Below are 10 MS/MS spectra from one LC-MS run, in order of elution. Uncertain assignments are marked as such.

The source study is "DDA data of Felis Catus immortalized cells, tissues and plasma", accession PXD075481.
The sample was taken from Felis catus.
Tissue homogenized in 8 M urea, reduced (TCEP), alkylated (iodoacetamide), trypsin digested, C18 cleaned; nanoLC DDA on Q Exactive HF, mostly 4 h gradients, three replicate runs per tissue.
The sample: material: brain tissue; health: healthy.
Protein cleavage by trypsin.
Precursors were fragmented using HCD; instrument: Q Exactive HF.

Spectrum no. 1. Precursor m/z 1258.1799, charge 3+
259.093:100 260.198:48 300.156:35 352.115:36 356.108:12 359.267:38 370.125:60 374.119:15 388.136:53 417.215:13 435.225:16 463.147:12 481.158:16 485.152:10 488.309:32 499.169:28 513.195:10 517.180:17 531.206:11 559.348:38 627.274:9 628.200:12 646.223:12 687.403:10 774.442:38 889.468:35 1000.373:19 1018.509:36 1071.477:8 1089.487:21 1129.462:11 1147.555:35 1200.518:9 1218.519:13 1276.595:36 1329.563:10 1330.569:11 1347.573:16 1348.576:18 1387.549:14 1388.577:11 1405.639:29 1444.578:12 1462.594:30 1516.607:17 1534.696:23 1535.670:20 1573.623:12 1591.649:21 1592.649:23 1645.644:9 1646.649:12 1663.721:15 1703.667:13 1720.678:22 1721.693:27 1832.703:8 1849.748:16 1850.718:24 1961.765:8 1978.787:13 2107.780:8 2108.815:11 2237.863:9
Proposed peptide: ELGYPREEDEEDEEEEEEEEEEEDSQAEVLK picked at isotope +2, probability 99%
Protein: Protein phosphatase 1 regulatory subunit 1B (PPP1R1B, A0ABI7ZN14) | Residues: 113-143 | Precursor neutral mass: 3771.518 Da (M+2 peak) | Residues whose order the peaks leave open: E1-G3, Y4-D9, L30-K31
Marked peaks: 259.093 [internal EE] | 260.198 [y_2] | 300.156 [b_3] | 356.108 [internal EED-H2O] | 359.267 [y_3] | 370.125 [internal EEE-H2O] | 374.119 [internal EED] | 388.136 [internal EEE] | 488.309 [y_4] | 517.180 [internal EEEE] | 559.348 [y_5] | 627.274 [internal PREED] | 687.403 [y_6] | 774.442 [y_7] | 889.468 [y_8] | 1018.509 [y_9] | 1071.477 [b_9-H2O] | 1089.487 [b_9] | 1147.555 [y_10] | 1200.518 [b_10-H2O] | 1218.519 [b_10] | 1276.595 [y_11] | 1329.563 [b_11-H2O] | 1330.569 [b_11-H2O isotope] | 1347.573 [b_11] | 1348.576 [b_11 isotope] | 1405.639 [y_12] | 1444.578 [b_12-H2O] | 1462.594 [b_12] | 1534.696 [y_13] | 1573.623 [b_13-H2O] | 1591.649 [b_13] | 1592.649 [b_13 isotope] | 1645.644 [y_27-H2O^2] | 1663.721 [y_14] | 1703.667 [b_14-NH3] | 1720.678 [b_14] | 1721.693 [b_14 isotope] | 1832.703 [b_15-NH3] | 1849.748 [b_15] | 1961.765 [b_16-NH3] | 1978.787 [b_16]

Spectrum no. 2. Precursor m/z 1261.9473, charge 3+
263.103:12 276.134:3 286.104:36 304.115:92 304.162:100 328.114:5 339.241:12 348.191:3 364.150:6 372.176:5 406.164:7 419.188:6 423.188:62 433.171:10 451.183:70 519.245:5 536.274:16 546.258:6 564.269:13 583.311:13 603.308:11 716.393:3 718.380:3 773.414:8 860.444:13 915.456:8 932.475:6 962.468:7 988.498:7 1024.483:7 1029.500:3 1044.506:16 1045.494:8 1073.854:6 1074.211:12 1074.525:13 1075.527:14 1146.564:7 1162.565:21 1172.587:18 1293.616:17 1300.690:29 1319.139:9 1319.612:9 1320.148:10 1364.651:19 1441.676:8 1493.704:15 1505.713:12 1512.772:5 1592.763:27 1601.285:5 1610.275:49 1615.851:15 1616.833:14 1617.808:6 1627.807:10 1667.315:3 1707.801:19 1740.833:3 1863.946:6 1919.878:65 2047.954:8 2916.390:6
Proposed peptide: STDFIPIKEDFGQEKKPDDVEAMSSQSGLALDER picked at isotope +1, probability 98%
Protein: Microtubule associated protein 1B (MAP1B, A0ABI7Y8G7) | Residues: 1464-1497 | Precursor neutral mass: 3782.820 Da (M+1 peak) | Residues whose order the peaks leave open: S1-D3, P6-D10, G12-K15, P17-D18, A22-M23, A30-L31, E33-R34
Marked peaks: 263.103 [internal DF] | 286.104 [b_3-H2O] | 304.115 [b_3] | 304.162 [y_2] | 328.114 [internal PDD] | 339.241 [internal PIK] | 364.150 [internal TDF] | 419.188 [y_3] | 423.188 [a_4] | 433.171 [b_4-H2O] | 451.183 [b_4] | 536.274 [a_5] | 546.258 [b_5-H2O] | 564.269 [b_5] | 583.311 [internal PIKED] | 603.308 [y_5] | 716.393 [y_6] | 773.414 [y_7] | 860.444 [y_8] | 932.475 [b_16^2] | 988.498 [y_9] | 1024.483 [y_19^2] | 1029.500 [b_18-H2O^2] | 1075.527 [y_10] | 1146.564 [b_10] | 1162.565 [y_11] | 1293.616 [b_11] | 1319.139 [y_24^2] | 1364.651 [y_13] | 1493.704 [y_14] | 1505.713 [b_27^2] | 1592.763 [y_15] | 1601.285 [y_29-H2O^2] | 1610.275 [y_29^2] | 1707.801 [y_16] | 1863.946 [b_16] | 1919.878 [y_18] | 2047.954 [y_19]

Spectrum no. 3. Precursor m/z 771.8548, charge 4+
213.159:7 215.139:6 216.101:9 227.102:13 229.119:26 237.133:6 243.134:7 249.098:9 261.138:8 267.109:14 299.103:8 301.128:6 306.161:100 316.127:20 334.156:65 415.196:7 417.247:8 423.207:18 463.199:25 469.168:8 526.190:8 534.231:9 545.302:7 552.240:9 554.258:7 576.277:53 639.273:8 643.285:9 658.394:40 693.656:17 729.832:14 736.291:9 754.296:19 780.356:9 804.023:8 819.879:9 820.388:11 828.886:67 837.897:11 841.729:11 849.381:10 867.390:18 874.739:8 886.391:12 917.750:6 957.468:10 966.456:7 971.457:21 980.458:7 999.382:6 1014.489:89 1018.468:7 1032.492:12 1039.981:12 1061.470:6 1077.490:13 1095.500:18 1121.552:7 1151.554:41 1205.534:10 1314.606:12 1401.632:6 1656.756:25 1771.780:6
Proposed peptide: unassigned
Precursor neutral mass: 3083.390 Da

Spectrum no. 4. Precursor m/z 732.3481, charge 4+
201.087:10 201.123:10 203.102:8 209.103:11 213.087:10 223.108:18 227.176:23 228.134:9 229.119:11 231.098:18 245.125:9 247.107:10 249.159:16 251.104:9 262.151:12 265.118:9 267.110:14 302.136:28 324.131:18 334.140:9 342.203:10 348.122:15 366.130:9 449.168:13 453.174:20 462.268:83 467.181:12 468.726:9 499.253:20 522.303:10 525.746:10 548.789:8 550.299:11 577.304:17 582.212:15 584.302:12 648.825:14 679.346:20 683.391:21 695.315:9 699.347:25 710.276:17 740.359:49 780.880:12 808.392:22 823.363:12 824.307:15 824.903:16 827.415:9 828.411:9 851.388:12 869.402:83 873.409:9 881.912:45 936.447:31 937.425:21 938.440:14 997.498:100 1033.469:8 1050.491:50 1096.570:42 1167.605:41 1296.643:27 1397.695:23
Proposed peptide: LLDAHEEQNIDSYTEAVKEYDSISR picked at isotope +1, probability 99%
Protein: NSF attachment protein alpha (NAPA, A0ABI8AB29) | Residues: 257-281 | Precursor neutral mass: 2925.363 Da (M+1 peak) | Residues whose order the peaks leave open: A4-H5, D11-S12, S22-I23, S24-R25
Marked peaks: 201.087 [internal EA] | 201.123 [internal SI] | 203.102 [internal TE-CO] | 209.103 [internal AH] | 213.087 [internal TE-H2O] | 223.108 [internal SY-CO] | 227.176 [b_2] | 228.134 [internal NI] | 229.119 [internal LD] | 231.098 [internal TE] | 245.125 [y_2-NH3] | 247.107 [internal YT-H2O] | 251.104 [internal SY] | 262.151 [y_2] | 265.118 [internal YT] | 267.110 [internal HE] | 302.136 [internal TEA] | 324.131 [internal DAH] | 342.203 [b_3] | 348.122 [internal DSY-H2O] | 366.130 [internal DSY] | 453.174 [internal DAHE] | 462.268 [y_4] | 467.181 [internal DSYT] | 468.726 [b_8^2] | 499.253 [y_8^2] | 522.303 [a_5] | 525.746 [b_9^2] | 548.789 [y_9^2] | 550.299 [b_5] | 577.304 [y_5] | 584.302 [y_10^2] | 648.825 [y_11^2] | 679.346 [b_6] | 699.347 [y_12^2] | 740.359 [y_6] | 780.880 [y_13^2] | 808.392 [b_7] | 851.388 [y_7-H2O] | 869.402 [y_7] | 873.409 [y_15-NH3^2] | 881.912 [y_15^2] | 936.447 [b_8] | 938.440 [y_16^2] | 997.498 [y_8] | 1033.469 [b_9-NH3] | 1050.491 [b_9] | 1096.570 [y_9] | 1167.605 [y_10] | 1296.643 [y_11] | 1397.695 [y_12]

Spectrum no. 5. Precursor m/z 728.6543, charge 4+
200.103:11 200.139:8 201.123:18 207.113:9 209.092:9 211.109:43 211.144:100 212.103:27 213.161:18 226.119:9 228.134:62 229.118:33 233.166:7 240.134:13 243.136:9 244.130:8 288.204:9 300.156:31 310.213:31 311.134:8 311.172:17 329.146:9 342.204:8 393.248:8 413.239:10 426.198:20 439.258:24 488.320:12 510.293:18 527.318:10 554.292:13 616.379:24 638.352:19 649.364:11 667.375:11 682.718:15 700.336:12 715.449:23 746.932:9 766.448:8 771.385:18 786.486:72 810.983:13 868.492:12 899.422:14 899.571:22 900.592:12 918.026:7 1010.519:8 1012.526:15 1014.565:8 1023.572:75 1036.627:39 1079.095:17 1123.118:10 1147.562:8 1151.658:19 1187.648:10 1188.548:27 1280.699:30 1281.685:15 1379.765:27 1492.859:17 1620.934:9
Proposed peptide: VQ[Deamidated]PLVEAQPNVDKLVEDHLAVQSLIR, probability 45% or VQPLVEAQPNVDKLVEDHLAVQSLIR picked at isotope +1, probability 30%
Precursor neutral mass: 2910.588 Da
Marked peaks, assuming the first: 200.103 [internal AQ] | 200.139 [internal VQ-CO] | 201.123 [a_2] | 211.109 [b_2-H2O] | 211.144 [internal PL] | 212.103 [internal PN] | 213.161 [internal LV] | 226.119 [internal QP] | 228.134 [internal VQ] | 229.118 [b_2] | 244.130 [internal DK] | 288.204 [y_2] | 300.156 [internal VEA] | 310.213 [internal PLV] | 311.134 [internal EAQ-H2O] | 311.172 [internal PNV] | 329.146 [internal EAQ] | 342.204 [internal LVE] | 413.239 [internal LVEA] | 426.198 [internal EAQP] | 439.258 [b_4] | 488.320 [y_4] | 510.293 [internal PLVEA] | 554.292 [internal PNVDK] | 616.379 [y_5] | 638.352 [internal PLVEAQ] | 649.364 [b_6-H2O] | 667.375 [b_6] | 682.718 [y_18^3] | 715.449 [y_6] | 746.932 [y_13^2] | 786.486 [y_7] | 810.983 [y_14^2] | 868.492 [y_15^2] | 899.571 [y_8] | 918.026 [y_16^2] | 1014.565 [y_18-H2O^2] | 1023.572 [y_18^2] | 1036.627 [y_9] | 1079.095 [y_19-NH3^2] | 1123.118 [y_20^2] | 1151.658 [y_10] | 1187.648 [y_21^2] | 1280.699 [y_11] | 1379.765 [y_12] | 1492.859 [y_13] | 1620.934 [y_14]

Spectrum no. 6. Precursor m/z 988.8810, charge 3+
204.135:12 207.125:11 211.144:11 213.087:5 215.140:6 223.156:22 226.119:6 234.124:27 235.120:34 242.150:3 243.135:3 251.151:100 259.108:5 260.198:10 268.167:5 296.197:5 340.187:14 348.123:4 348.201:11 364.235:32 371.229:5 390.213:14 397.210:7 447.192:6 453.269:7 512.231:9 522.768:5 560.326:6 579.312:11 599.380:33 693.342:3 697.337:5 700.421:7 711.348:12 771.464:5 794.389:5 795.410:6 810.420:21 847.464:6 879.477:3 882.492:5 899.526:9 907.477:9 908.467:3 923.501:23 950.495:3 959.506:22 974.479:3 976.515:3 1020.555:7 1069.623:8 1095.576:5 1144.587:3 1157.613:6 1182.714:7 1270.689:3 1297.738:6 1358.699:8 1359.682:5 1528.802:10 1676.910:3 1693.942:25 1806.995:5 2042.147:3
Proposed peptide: LHITDMVLPHLPGLEDLGIQATPLELK picked at isotope +1, probability 99%
Protein: NADH dehydrogenase [ubiquinone] 1 alpha subcomplex subunit 9, mitochondrial (NDUFA9, A0ABI7ZGA4) | Residues: 328-354 | Precursor neutral mass: 2963.621 Da (M+1 peak) | Residues whose order the peaks leave open: L1-H2, T4-M6, P12-E15, P23-E25, L26-K27
Marked peaks: 207.125 [internal PH-CO] | 211.144 [internal LP] | 215.140 [internal IT] | 223.156 [a_2] | 235.120 [internal PH] | 242.150 [internal IQ] | 243.135 [internal LE] | 251.151 [b_2] | 260.198 [y_2] | 268.167 [internal LPG] | 340.187 [internal PLE] | 348.123 [internal TDM] | 348.201 [internal LPH] | 364.235 [b_3] | 371.229 [y_3-H2O] | 397.210 [internal PGLE] | 447.192 [internal TDMV] | 453.269 [internal PLEL] | 579.312 [b_10^2] | 599.380 [y_5] | 693.342 [b_6-H2O] | 700.421 [y_6] | 711.348 [b_6] | 771.464 [y_7] | 810.420 [b_7] | 847.464 [y_16^2] | 882.492 [y_8-NH3] | 899.526 [y_8] | 923.501 [b_8] | 976.515 [b_18^2] | 1020.555 [b_9] | 1069.623 [y_10] | 1157.613 [b_10] | 1182.714 [y_11] | 1270.689 [b_11] | 1297.738 [y_12] | 1676.910 [y_16-NH3] | 1693.942 [y_16] | 1806.995 [y_17]

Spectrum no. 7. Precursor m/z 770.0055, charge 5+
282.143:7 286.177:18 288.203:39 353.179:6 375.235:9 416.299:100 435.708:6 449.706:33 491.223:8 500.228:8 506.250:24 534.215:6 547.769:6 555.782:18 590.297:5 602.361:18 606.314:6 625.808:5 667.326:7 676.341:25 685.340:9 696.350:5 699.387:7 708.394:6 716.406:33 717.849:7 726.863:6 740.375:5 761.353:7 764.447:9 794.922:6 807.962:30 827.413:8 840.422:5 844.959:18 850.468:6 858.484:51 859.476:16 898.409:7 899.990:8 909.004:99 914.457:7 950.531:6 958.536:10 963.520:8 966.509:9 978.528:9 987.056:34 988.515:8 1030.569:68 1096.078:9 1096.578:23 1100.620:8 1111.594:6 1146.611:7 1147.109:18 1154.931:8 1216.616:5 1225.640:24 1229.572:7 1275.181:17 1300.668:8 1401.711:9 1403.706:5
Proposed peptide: LAAPSYGDLN[Deamidated]HLVSLTMSGVTTSLRFPGQLNADLRK picked at isotope +2, probability 50% or LAAPSYGDLNHLVSLTMSGVTTSLRFPGQLNADLRK picked at isotope +3, probability 40%
Protein: Tubulin beta chain (TUBB1, B5LX42) | Residues: 217-252 | Precursor neutral mass: 3844.991 Da (M+2 peak)
Marked peaks, assuming the first: 416.299 [y_3] | 602.361 [y_5] | 699.387 [y_6-NH3] | 716.406 [y_6] | 764.447 [y_13^2] | 807.962 [y_14^2] | 827.413 [b_16^2] | 858.484 [y_15^2] | 899.990 [y_16-H2O^2] | 909.004 [y_16^2] | 958.536 [y_17^2] | 978.528 [y_18-NH3^2] | 987.056 [y_18^2] | 1030.569 [y_19^2] | 1096.078 [y_20^2] | 1096.578 [y_20^2 isotope] | 1146.611 [y_21^2] | 1147.109 [y_21^2 isotope]

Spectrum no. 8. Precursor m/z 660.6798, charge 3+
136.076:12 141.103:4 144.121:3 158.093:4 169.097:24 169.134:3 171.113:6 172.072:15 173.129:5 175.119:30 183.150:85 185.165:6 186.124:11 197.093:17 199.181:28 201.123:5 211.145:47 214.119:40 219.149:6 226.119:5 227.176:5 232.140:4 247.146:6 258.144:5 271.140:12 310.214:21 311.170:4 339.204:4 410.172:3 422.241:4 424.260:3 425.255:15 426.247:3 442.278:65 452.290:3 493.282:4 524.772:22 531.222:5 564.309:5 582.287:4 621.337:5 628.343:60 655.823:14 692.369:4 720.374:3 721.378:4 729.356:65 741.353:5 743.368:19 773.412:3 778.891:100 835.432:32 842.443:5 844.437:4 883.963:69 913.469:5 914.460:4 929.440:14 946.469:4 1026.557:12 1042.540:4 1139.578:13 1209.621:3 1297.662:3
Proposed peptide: VNPIVFFDIAVDGEPLGR and a sodium ion in place of a proton (+21.982 Da), position not fixed by the fragments, probability 90%
Precursor neutral mass: 1979.018 Da
Marked peaks: 158.093 [y_1-NH3] | 171.113 [internal AV] | 175.119 [y_1] | 183.150 [internal PI-CO] | 186.124 [a_2] | 197.093 [b_2-NH3] | 211.145 [internal PI] | 214.119 [b_2] | 219.149 [internal VF-CO] | 232.140 [y_2] | 247.146 [internal VF] | 310.214 [internal PIV] | 311.170 [b_3] | 424.260 [b_4] | 425.255 [y_4-NH3] | 442.278 [y_4] | 531.222 [internal VFFD[Cation:Na]] | 582.287 [y_11^2] | 628.343 [y_6] | 655.823 [y_12^2] | 729.356 [y_13^2] | 743.368 [y_7] | 778.891 [y_14^2] | 835.432 [y_15^2] | 842.443 [y_8] | 883.963 [y_16^2] | 913.469 [y_9] | 1026.557 [y_10]

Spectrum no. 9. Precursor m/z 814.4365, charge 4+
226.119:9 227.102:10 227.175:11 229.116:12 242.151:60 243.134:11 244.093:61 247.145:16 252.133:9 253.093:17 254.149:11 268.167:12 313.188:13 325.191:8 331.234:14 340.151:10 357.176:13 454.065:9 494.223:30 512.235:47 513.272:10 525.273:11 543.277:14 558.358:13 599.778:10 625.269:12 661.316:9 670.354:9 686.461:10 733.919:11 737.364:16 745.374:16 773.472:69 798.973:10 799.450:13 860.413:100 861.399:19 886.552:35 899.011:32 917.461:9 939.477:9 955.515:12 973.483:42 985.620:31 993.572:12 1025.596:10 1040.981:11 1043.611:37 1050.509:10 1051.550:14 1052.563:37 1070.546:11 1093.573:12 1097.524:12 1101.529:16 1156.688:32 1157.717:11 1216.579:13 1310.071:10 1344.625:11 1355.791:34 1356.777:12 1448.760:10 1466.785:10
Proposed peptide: KLDGETTDLQDQIAELQAQIDELKVQLAK picked at isotope +1, probability 98%
Protein: Myosin heavy chain 10 (MYH10, A0ABI7Z1Y0) | Residues: 1080-1108 | Precursor neutral mass: 3253.717 Da (M+1 peak) | Residues whose order the peaks leave open: K1-E5, A14-E15, L16-Q17, A18-Q19, D21-L23, V25-Q26, L27-K29
Marked peaks: 313.188 [internal QIA] | 331.234 [y_3] | 357.176 [internal DLQ] | 525.273 [b_5-H2O] | 543.277 [b_5] | 558.358 [y_5] | 599.778 [b_11-H2O^2] | 686.461 [y_6] | 733.919 [y_13-NH3^2] | 745.374 [b_7] | 798.973 [y_14^2] | 860.413 [b_8] | 899.011 [y_16^2] | 973.483 [b_9] | 1025.596 [y_9-H2O] | 1043.611 [y_9] | 1101.529 [b_10] | 1156.688 [y_10] | 1216.579 [b_11] | 1344.625 [b_12] | 1355.791 [y_12]

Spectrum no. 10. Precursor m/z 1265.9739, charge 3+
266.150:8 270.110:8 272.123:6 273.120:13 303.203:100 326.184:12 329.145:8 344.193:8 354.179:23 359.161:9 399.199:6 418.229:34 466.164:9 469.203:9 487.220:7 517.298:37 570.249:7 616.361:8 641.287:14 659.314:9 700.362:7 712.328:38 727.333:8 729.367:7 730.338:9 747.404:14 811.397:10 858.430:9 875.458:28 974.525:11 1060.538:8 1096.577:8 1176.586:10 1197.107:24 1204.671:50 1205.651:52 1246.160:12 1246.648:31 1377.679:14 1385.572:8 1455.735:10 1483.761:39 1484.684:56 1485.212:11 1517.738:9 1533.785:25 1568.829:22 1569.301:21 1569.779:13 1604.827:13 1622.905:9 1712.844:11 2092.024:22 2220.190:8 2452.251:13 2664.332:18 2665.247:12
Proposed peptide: GTGGVDTAAVGGVFDVSN[Deamidated]ADRLGFSEVELVQMVVDGVK, probability 35%
Precursor neutral mass: 3794.900 Da
Marked peaks: 272.123 [internal GVD] | 273.120 [b_4] | 303.203 [y_3] | 329.145 [internal GGVD] | 354.179 [b_5-H2O] | 418.229 [y_4] | 469.203 [b_6-H2O] | 487.220 [b_6] | 517.298 [y_5] | 570.249 [b_7-H2O] | 616.361 [y_6] | 641.287 [b_8-H2O] | 712.328 [b_9-H2O] | 730.338 [b_9] | 747.404 [y_7] | 811.397 [b_10-H2O] | 858.430 [y_8-NH3] | 875.458 [y_8] | 974.525 [y_9] | 1060.538 [y_19^2] | 1197.107 [y_22^2] | 1246.648 [y_23^2] | 1377.679 [y_25^2] | 1455.735 [y_27^2] | 1533.785 [y_29^2] | 1569.301 [y_30^2] | 1604.827 [y_31^2] | 1712.844 [y_33^2]